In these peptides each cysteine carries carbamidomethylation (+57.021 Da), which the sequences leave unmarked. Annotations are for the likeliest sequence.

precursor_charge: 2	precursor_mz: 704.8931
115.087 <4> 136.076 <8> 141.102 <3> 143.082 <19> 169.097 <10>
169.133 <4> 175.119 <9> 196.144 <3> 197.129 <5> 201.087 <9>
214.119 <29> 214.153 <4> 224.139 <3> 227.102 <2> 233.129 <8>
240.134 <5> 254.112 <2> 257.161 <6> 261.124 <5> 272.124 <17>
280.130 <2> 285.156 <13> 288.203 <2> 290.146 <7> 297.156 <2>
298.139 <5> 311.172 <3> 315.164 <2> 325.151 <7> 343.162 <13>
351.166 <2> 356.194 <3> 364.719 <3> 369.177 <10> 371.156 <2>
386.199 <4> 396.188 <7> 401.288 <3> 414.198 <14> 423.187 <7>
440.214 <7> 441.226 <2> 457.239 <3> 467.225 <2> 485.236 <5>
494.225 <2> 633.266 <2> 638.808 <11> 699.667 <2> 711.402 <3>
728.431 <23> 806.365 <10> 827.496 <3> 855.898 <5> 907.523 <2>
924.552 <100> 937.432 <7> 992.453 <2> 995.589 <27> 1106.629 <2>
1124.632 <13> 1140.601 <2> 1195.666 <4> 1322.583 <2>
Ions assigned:
mz,ion
175.119,y1 +R
288.203,y2 +I
401.288,y3 +I
728.431,y6 +PTE
827.496,y7 +V
924.552,y8 +P
995.589,y9 +A
1124.632,y10 +E
1195.666,y11 +A
143.082,b2 +AA
214.119,b3 +A
285.156,b4 +A
414.198,b5 +E
485.236,b6 +A
711.402,y6-NH3
907.523,y8-NH3
1106.629,y10-H2O
396.188,b5-H2O
467.225,b6-H2O
115.087,a2
257.161,a4
457.239,a6
141.102,int(AP-CO)
169.097,int(AP)
169.133,int(PV-CO)
197.129,int(PV)
201.087,int(AE)
254.112,int(AAE-H2O)
272.124,int(AAE)
280.130,int(EAP-H2O)
298.139,int(EAP)
343.162,int(AAAE)
369.177,int(AEAP)
Top candidate: AAAAEAPVPTEIIR
Match confidence: 0.99
Modifications: none
Elemental formula: C62H105N17O20
Precursor error: -0.4 ppm
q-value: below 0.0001
Taxon: Frankia alni
Observed mass: 1407.772 Da

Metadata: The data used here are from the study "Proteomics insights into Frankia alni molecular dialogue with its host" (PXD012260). Sample: Frankia alni ACN14a. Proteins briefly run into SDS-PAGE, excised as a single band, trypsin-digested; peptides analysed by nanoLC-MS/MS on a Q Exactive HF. Experimental condition: strain: ACN14a. Peptides were generated by digestion with trypsin.